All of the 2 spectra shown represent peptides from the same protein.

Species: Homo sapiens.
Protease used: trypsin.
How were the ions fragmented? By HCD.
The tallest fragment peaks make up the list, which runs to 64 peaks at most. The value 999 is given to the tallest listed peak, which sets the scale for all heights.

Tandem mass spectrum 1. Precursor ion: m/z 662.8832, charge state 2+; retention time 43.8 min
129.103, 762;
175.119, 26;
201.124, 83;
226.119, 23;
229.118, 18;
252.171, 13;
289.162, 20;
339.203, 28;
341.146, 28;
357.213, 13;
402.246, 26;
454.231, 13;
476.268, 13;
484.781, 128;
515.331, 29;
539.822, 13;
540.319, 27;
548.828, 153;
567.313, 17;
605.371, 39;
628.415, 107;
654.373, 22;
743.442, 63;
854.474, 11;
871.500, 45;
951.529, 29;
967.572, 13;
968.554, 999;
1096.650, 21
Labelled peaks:
175.119 → y1
201.124 → a2
226.119 → int(PQ)
229.118 → b2
289.162 → y2
339.203 → b3-H2O
341.146 → int(PQN(+0.98))
357.213 → b3
402.246 → y3
454.231 → int(PQN(+0.98)L)
476.268 → y8-NH3++
484.781 → y8++
515.331 → y4
540.319 → y9-NH3++
548.828 → y9++
567.313 → b10-NH3++
605.371 → y10++
628.415 → y5
654.373 → parent-NH3++
743.442 → y6
854.474 → y7-NH3
871.500 → y7
951.529 → y8-NH3
968.554 → y8
1096.650 → y9
Candidate: DLKPQN(+0.98)LLINR
Match confidence: 0.98
Not ruled out: none close

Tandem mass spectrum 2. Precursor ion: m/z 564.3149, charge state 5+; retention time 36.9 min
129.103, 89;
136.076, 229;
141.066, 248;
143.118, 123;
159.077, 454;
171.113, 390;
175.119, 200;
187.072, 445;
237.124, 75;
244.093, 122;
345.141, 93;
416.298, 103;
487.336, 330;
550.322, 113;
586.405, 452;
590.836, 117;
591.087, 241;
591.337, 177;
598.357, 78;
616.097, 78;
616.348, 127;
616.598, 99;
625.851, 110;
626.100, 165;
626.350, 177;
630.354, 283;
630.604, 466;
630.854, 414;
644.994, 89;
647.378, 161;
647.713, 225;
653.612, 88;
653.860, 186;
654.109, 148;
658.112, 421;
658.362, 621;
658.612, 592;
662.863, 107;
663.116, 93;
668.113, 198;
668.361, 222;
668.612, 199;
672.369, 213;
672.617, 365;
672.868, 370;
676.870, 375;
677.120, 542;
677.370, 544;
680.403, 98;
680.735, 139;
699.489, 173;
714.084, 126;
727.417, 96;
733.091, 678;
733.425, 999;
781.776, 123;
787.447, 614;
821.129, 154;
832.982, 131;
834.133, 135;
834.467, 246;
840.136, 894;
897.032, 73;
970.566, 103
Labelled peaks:
136.076 → Imm-Y
141.066 → int(GT-H2O)
143.118 → a2
159.077 → int(GT)
171.113 → b2
175.119 → y1
187.072 → int(GE)
244.093 → int(GEG)
345.141 → int(GEGT)
416.298 → y3
487.336 → y4
586.405 → y5
598.357 → y15+++
647.378 → y16+++
647.713 → y16+++ iso1
676.870 → b13++
677.370 → b13++ iso1
680.403 → y17+++
680.735 → y17+++ iso1
699.489 → y6
714.084 → y18+++
733.091 → y19+++
733.425 → y19+++ iso1
787.447 → y20+++
821.129 → y21+++
832.982 → y14++
840.136 → y22+++
897.032 → y15++
970.566 → y16++
Candidate: IGEGTYGTVFKAKNRETHEIVALKR
Match confidence: 0.99
Not ruled out: none close

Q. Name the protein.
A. Cyclin-dependent kinase 5 (CDK5, Q00535).

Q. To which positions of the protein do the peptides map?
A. IGEGTYGTVFKAKNRETHEIVALKR (10-34), DLKPQNLLINR (126-136).

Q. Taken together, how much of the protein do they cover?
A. Covered: 36 of 292 residues = 12%.